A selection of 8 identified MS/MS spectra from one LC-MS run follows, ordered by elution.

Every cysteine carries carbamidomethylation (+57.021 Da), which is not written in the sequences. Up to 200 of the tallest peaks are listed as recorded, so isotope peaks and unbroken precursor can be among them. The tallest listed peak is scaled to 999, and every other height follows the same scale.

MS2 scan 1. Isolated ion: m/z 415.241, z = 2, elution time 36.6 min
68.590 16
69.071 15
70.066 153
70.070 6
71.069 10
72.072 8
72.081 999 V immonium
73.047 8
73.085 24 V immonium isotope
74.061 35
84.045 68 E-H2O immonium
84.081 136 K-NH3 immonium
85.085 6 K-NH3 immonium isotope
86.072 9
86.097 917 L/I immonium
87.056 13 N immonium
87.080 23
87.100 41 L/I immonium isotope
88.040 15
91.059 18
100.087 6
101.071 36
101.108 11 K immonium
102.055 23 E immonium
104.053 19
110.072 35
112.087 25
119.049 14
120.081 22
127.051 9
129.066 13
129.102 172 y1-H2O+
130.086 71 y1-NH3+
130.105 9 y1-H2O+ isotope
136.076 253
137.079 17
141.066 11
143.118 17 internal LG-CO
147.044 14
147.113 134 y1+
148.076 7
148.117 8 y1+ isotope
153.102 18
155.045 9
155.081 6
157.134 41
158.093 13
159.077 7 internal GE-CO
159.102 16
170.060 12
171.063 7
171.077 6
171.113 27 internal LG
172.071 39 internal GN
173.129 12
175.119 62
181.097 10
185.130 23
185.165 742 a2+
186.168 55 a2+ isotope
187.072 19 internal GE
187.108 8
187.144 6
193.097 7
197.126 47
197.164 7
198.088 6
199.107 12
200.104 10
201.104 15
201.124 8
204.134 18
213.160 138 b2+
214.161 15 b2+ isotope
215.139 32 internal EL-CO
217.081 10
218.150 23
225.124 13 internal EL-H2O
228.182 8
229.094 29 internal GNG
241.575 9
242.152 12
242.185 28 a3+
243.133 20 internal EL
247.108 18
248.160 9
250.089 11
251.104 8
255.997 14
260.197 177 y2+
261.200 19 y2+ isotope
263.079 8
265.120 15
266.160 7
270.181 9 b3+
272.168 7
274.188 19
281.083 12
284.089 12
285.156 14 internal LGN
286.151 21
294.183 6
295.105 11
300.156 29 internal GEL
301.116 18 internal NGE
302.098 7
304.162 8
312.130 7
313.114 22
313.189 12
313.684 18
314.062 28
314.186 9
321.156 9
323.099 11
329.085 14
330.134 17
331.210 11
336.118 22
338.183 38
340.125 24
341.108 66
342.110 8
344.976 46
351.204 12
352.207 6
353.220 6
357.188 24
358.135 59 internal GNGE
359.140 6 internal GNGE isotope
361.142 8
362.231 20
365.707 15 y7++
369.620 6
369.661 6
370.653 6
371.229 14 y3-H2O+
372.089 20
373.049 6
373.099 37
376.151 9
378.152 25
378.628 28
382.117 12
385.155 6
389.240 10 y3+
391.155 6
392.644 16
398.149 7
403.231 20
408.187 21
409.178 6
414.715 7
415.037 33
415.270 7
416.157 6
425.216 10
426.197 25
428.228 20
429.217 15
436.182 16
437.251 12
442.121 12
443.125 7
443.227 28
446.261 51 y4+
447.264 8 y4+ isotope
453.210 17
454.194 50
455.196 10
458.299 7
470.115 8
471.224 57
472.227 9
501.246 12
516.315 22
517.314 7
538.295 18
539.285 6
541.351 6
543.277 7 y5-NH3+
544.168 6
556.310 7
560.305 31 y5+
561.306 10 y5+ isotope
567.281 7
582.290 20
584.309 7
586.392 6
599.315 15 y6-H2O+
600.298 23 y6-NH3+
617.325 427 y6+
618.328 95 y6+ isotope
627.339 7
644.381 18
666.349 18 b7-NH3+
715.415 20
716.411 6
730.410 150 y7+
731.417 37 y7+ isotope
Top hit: VLGNGELK
Reliability: 99%
Also possible: none
Explained intensity: 66%
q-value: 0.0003
Species: Segatella baroniae

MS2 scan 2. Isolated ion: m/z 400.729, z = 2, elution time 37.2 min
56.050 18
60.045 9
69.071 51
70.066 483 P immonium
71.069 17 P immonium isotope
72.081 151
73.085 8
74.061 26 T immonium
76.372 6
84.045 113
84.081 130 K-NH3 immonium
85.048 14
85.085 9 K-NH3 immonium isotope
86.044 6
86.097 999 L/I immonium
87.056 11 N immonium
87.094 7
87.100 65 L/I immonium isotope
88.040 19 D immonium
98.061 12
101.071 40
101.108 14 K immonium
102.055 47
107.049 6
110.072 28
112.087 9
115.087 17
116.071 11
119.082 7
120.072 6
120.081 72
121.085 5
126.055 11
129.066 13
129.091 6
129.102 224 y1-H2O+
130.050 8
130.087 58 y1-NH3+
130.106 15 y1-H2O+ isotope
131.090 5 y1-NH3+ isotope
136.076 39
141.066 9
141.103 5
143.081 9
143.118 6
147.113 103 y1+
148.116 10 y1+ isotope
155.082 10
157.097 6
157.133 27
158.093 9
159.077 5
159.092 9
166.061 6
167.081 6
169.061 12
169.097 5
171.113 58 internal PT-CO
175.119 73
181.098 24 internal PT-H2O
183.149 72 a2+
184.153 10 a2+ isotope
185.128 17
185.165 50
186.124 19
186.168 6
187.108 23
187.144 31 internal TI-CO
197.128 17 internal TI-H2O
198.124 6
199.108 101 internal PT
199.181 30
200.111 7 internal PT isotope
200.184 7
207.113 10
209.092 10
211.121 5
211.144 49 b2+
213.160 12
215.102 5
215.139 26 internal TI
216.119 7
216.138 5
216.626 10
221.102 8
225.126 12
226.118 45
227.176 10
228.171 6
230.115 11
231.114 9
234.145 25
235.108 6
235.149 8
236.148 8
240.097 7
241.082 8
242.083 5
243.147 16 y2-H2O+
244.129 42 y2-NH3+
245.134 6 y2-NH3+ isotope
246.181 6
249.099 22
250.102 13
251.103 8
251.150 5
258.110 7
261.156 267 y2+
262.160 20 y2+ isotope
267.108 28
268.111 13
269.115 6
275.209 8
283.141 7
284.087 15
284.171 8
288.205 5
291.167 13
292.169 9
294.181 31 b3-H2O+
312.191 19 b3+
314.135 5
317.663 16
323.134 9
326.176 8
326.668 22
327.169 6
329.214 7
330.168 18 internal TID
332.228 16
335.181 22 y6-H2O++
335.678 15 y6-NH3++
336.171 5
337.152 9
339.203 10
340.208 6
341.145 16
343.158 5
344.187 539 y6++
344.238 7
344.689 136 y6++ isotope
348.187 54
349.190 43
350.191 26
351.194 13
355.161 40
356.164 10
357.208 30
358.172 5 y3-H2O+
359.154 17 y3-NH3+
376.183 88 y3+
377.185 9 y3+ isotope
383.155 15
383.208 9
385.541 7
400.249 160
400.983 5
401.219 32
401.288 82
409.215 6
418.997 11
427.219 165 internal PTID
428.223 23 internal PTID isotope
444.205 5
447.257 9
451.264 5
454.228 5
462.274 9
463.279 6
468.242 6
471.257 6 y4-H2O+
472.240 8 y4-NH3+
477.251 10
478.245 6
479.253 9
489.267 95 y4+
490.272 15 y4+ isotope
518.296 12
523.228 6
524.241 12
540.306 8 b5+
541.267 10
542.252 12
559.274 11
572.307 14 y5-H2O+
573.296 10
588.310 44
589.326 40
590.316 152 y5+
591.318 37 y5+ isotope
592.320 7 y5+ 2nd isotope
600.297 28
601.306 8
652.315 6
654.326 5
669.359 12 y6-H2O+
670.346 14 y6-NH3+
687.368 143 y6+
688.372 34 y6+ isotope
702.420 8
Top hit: IPTIDNK
Reliability: 99%
Also possible: none
Explained intensity: 65%
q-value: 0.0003
Species: Segatella baroniae

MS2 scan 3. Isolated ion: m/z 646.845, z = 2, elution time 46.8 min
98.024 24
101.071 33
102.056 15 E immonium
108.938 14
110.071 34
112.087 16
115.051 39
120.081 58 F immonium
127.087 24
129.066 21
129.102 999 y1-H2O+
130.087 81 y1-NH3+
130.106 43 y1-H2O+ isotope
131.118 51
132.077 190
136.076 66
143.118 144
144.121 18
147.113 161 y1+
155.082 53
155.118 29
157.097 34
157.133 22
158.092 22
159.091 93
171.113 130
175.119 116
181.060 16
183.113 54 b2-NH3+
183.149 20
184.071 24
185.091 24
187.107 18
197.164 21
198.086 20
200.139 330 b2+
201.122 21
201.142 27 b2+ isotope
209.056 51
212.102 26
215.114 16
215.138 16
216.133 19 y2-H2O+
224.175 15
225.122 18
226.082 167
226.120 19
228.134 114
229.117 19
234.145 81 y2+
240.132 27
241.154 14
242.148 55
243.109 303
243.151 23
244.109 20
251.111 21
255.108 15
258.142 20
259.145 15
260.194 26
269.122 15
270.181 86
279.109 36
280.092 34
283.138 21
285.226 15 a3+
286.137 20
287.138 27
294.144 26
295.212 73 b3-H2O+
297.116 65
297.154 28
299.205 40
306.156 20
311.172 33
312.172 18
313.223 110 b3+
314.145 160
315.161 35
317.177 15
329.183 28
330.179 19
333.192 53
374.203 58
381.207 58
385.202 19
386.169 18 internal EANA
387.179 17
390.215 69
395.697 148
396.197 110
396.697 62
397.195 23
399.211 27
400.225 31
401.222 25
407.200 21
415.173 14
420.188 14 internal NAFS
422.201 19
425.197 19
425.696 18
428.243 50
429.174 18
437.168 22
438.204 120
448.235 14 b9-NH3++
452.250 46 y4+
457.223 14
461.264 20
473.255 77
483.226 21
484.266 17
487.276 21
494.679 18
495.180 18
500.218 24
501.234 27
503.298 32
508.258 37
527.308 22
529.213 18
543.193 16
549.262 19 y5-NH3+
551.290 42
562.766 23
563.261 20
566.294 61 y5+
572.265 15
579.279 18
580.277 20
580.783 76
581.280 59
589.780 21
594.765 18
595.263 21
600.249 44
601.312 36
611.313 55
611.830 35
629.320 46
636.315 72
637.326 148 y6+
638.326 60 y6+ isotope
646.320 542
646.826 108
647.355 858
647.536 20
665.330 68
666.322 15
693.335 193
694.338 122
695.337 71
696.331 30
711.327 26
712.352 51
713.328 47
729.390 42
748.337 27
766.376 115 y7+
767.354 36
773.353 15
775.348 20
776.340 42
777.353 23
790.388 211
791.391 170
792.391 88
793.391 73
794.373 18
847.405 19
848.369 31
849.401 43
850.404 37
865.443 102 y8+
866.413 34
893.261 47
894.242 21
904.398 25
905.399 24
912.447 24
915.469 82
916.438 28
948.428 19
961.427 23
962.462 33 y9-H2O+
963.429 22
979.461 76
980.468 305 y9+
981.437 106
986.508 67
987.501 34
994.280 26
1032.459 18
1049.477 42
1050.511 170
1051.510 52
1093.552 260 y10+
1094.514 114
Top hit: AKIDVEANAFSK
Reliability: 99%
Also possible: none
Explained intensity: 26%
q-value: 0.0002
Species: Segatella baroniae
Probable co-eluting peptide: NQAWQNIGSM[Oxidation]K, 2+, precursor 646.81. Ions: 243.109 [b2+], 314.145 [b3+], 438.204 [y4+], 665.330 [y6+], 793.391 [y7+], 979.461 [y8+], 1050.511 [y9+]

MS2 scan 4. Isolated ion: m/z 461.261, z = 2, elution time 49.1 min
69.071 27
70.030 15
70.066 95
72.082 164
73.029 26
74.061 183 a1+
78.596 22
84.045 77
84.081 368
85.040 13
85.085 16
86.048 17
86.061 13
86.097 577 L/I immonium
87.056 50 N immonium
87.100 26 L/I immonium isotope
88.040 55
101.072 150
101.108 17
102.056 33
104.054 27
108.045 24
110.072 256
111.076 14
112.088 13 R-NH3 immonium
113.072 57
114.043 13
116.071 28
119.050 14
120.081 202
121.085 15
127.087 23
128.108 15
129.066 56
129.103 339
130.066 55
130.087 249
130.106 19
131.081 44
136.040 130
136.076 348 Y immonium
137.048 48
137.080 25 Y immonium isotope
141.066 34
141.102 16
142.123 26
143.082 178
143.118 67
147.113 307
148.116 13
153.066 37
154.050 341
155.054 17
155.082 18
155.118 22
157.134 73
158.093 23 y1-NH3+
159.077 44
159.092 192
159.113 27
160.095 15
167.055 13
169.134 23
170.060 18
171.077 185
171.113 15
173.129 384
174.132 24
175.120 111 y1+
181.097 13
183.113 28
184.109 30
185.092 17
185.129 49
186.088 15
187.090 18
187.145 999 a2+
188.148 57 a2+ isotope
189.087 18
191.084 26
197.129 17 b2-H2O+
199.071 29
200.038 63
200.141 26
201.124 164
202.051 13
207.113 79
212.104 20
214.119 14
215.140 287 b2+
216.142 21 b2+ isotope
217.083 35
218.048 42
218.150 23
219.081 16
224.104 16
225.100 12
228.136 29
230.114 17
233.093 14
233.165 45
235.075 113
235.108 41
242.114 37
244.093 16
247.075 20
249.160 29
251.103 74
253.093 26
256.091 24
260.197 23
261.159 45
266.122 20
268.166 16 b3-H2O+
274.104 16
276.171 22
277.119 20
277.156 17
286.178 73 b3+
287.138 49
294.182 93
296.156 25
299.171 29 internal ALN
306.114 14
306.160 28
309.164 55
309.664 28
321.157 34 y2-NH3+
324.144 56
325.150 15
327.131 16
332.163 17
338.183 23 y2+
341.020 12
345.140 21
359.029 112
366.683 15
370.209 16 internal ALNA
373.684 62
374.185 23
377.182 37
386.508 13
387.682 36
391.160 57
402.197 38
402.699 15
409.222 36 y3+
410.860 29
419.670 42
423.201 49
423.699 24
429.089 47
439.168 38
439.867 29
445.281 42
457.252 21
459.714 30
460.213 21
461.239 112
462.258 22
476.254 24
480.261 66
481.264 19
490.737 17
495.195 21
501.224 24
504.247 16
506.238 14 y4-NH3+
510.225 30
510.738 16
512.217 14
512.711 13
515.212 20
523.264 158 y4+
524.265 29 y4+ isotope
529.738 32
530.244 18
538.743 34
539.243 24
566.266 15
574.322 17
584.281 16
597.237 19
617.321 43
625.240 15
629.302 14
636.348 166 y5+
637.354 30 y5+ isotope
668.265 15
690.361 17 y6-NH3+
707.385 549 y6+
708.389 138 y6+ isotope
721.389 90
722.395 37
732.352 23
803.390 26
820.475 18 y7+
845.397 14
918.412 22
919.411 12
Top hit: TLALNAYR
Reliability: 99%
Also possible: none
Explained intensity: 33%
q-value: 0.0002
Species: Segatella baroniae

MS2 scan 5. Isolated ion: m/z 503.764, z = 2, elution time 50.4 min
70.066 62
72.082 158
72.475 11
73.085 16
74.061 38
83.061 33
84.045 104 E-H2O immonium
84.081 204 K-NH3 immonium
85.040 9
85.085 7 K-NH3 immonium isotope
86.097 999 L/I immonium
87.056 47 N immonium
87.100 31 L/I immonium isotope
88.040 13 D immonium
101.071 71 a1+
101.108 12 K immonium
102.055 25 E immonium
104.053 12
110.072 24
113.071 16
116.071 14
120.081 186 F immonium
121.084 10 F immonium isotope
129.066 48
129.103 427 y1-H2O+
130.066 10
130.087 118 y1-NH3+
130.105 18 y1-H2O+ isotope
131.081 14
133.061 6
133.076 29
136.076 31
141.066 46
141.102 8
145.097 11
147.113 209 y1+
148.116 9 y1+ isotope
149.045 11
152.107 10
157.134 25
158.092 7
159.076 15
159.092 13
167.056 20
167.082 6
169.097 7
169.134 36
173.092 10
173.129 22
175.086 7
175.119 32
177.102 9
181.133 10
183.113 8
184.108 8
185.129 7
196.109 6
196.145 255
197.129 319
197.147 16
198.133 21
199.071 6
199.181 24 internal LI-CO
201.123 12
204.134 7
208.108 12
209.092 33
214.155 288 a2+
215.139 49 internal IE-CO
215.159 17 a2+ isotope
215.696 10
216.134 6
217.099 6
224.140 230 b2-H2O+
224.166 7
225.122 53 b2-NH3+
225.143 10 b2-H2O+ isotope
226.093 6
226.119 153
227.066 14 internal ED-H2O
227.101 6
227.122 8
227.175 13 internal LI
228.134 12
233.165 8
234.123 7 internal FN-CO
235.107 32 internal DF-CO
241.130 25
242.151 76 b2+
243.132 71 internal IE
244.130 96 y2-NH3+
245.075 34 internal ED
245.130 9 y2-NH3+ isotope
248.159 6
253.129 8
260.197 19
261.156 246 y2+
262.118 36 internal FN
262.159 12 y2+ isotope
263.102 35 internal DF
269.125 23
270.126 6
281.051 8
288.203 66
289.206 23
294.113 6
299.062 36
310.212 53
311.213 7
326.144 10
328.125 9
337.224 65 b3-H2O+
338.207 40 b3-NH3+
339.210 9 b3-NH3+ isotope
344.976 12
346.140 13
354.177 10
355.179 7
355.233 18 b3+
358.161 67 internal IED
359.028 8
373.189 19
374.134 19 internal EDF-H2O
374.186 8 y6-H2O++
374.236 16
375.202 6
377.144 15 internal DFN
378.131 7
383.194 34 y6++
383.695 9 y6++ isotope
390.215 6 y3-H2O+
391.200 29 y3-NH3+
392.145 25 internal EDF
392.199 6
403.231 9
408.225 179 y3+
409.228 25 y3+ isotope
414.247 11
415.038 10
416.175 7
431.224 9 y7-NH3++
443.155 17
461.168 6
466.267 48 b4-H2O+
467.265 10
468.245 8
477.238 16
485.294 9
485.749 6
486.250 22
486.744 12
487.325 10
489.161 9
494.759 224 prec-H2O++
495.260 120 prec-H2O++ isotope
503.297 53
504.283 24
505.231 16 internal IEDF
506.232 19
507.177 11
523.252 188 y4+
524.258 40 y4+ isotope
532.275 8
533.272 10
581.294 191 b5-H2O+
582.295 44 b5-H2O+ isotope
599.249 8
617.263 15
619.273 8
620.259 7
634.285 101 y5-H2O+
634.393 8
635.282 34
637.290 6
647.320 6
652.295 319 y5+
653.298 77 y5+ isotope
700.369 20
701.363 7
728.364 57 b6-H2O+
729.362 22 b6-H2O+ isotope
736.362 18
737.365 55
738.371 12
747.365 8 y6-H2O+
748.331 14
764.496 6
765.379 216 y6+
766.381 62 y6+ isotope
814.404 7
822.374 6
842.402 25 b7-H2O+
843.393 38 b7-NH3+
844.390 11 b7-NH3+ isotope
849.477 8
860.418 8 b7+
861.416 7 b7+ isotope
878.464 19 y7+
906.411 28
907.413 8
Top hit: QLIEDFNK
Reliability: 99%
Also possible: none
Explained intensity: 69%
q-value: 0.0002
Species: Segatella baroniae

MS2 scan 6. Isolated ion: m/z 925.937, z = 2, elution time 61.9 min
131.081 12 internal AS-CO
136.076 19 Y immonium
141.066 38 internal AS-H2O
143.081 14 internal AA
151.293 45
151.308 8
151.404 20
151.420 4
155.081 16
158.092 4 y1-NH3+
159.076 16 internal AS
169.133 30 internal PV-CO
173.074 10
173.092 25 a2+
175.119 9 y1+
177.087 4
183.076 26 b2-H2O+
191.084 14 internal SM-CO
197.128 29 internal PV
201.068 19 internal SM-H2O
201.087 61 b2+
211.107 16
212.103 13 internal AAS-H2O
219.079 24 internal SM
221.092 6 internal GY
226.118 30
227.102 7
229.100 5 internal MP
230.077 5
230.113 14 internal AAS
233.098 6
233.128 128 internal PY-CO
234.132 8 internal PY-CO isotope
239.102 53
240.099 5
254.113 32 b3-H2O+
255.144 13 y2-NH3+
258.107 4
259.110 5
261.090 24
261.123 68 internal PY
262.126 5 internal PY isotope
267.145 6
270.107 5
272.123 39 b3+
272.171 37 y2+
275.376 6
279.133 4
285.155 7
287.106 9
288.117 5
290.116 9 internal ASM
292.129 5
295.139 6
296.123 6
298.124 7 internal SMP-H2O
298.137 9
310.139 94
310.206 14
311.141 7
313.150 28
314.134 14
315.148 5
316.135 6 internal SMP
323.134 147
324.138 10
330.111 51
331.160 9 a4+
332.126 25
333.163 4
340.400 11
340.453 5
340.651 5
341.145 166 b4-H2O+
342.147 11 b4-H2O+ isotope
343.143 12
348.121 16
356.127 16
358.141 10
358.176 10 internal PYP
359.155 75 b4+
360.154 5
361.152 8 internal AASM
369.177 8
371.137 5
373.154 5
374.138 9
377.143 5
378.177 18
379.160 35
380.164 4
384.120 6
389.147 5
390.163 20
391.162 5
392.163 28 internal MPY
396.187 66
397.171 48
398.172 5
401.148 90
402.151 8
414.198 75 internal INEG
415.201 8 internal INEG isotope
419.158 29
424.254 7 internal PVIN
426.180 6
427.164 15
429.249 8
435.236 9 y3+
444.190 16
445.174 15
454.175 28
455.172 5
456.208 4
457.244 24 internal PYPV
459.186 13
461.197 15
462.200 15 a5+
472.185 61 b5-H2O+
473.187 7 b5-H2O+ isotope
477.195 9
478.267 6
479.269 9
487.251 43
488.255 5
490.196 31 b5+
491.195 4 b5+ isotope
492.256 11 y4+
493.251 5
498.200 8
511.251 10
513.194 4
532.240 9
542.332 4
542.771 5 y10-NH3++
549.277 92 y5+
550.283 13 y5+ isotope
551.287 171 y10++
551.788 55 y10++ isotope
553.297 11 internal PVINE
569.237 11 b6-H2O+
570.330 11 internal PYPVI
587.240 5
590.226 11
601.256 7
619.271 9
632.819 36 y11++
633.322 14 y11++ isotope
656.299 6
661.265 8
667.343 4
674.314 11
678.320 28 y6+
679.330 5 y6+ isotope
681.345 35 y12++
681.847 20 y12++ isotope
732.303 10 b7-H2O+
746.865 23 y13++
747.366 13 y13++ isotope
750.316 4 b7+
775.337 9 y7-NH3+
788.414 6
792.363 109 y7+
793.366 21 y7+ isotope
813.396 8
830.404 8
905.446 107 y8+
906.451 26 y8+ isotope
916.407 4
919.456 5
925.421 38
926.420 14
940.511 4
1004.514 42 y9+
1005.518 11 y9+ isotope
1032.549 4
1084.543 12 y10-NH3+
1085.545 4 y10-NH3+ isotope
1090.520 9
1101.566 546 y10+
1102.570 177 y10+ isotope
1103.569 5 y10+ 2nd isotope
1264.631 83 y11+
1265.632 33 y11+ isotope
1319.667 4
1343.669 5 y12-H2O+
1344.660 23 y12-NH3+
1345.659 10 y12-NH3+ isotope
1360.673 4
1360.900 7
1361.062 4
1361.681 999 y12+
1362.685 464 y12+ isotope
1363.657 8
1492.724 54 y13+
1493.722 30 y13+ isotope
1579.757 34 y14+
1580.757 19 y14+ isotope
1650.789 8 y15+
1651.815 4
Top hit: EAASMPYPVINEGGYPR
Reliability: 99%
Also possible: none
Explained intensity: 74%
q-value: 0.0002
Species: Segatella baroniae

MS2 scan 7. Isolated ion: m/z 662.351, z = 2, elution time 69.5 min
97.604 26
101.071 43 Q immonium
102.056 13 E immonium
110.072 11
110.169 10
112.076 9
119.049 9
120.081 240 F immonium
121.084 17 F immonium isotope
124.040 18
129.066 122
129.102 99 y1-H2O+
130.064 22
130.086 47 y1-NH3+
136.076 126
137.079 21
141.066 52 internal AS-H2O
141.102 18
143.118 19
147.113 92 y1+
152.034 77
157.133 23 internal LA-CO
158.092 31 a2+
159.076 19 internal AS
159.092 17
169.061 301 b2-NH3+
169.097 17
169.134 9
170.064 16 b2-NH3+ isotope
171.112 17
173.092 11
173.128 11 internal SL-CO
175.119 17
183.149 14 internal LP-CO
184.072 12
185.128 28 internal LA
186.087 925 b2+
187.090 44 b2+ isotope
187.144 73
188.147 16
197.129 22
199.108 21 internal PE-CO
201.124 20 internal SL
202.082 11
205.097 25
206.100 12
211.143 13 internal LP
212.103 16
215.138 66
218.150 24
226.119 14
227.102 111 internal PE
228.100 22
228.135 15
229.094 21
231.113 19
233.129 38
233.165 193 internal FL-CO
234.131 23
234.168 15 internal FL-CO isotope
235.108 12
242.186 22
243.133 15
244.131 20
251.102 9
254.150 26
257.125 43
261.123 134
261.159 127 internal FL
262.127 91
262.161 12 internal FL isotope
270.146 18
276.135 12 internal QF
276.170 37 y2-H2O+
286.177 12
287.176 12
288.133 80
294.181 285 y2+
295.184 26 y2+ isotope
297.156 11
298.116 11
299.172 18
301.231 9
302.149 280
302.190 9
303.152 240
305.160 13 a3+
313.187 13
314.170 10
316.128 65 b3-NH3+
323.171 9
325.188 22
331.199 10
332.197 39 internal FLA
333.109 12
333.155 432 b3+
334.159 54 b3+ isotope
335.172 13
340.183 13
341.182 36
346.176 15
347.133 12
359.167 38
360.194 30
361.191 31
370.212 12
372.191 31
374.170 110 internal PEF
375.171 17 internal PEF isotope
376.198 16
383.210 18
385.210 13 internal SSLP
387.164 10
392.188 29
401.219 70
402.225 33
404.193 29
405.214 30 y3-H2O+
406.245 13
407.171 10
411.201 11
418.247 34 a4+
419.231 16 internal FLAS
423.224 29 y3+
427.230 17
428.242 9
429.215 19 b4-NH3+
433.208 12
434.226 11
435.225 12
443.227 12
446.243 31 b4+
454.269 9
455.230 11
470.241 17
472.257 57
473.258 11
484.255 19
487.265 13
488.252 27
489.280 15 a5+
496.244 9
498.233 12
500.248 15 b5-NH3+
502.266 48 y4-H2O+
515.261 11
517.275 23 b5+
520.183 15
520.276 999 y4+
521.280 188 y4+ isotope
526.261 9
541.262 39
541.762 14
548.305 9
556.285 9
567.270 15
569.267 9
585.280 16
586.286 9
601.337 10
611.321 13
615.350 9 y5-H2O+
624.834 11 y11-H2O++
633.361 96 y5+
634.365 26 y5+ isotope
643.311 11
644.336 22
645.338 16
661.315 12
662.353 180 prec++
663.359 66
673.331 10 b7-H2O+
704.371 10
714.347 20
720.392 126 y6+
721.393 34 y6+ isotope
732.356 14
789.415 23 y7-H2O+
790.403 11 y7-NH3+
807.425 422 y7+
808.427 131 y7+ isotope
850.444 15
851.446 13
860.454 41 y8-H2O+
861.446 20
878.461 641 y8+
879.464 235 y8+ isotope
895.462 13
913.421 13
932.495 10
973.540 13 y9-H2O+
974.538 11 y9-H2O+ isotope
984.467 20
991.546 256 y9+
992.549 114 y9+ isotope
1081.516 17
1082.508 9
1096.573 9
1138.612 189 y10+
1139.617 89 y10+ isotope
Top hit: GQFLASSLPEFK
Reliability: 99%
Also possible: none
Explained intensity: 70%
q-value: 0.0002
Species: Segatella baroniae

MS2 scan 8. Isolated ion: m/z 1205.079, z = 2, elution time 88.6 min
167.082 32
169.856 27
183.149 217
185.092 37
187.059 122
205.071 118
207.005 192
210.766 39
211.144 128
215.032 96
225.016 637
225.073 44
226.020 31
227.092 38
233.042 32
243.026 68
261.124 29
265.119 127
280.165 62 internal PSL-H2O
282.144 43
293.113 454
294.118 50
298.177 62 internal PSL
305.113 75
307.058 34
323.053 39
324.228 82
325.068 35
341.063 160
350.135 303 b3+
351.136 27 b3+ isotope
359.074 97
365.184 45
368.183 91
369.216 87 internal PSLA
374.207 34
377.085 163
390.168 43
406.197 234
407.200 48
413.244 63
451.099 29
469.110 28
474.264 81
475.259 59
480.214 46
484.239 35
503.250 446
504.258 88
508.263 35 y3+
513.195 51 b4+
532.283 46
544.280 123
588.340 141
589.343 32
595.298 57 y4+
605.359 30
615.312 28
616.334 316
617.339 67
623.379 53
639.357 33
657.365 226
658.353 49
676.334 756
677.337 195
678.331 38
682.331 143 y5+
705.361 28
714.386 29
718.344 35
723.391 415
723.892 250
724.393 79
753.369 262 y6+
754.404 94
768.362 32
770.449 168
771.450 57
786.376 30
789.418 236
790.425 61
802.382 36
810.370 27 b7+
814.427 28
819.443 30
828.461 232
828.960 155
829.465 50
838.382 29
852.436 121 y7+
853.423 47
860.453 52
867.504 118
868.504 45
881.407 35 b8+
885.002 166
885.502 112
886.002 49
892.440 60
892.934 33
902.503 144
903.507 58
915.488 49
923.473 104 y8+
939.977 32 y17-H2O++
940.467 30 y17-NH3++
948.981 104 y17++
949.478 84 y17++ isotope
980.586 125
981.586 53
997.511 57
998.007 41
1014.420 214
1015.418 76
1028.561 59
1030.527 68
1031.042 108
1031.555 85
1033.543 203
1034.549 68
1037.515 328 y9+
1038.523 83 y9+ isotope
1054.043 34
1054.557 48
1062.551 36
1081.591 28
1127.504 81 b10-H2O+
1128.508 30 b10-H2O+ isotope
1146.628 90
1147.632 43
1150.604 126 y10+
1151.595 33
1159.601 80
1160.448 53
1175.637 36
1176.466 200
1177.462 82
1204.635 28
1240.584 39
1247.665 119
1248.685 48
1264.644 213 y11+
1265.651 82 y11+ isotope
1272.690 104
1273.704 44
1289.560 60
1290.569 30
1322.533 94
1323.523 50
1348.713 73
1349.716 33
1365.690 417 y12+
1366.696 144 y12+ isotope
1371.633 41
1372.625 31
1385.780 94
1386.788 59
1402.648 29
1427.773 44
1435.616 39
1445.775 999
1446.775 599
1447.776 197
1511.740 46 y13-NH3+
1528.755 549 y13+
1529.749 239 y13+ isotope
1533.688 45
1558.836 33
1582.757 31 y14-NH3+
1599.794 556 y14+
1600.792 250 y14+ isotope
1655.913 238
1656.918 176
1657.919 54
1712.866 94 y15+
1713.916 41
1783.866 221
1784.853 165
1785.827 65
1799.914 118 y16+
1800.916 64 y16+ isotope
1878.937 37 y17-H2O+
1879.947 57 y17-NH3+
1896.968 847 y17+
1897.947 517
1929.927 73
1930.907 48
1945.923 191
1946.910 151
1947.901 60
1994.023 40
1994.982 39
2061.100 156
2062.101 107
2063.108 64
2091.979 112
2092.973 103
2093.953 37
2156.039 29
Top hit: DAYYPSLAYTNINAVASSFWR
Reliability: 99%
Also possible: none
Explained intensity: 26%
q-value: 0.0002
Species: Segatella baroniae

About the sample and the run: Taxon: Segatella baroniae B14. Prevotella bryantii B14 was grown anaerobically with or without monensin (ethanol vehicle control) and sampled over 72 h for label-free proteomics. The design compares monensin-treated and control cultures across time points, with triplicate cultures. Protein extraction, SDS-PAGE, in-gel tryptic digest, STAGE tips; nano-LC (C18, 110 min gradient) on Q Exactive HF-X, label-free quantification with MaxQuant. Experimental condition: strain: B14; material: cells; medium: M2-B. Proteolysis: trypsin. Dissociation method: HCD.